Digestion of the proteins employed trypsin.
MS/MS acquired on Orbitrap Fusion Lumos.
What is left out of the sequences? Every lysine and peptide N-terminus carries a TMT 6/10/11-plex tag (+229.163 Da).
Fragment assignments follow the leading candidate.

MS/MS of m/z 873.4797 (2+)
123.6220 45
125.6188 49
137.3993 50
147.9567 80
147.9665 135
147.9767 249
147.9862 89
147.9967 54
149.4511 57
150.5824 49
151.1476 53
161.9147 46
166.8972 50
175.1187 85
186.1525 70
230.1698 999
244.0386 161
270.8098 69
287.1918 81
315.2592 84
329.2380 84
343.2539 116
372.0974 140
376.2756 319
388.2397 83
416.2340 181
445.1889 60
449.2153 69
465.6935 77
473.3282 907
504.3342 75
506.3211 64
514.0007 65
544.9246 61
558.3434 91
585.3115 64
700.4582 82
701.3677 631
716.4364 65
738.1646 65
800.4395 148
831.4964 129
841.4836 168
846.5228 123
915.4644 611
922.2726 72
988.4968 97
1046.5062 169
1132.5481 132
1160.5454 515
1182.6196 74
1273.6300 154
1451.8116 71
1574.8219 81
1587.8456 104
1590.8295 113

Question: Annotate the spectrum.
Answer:
intact tag 230.1698
b1 287.1918
y1 376.2756
a2 388.2397
b2 416.2340
y2 473.3282
y4 700.4582
b5 701.3677
b6 800.4395
y5 831.4964
b7 915.4644
b8 1046.5062
a9 1132.5481
b9 1160.5454
b10 1273.6300

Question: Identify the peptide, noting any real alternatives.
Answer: GEGLDVDMNLPK
Confidence: 0.99

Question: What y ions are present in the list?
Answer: y1, y2, y4 and y5.

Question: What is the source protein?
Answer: AHNAK nucleoprotein (AHNAK, A0A8C0MJ24), residues 1133 to 1144 (shared; other genes: 2).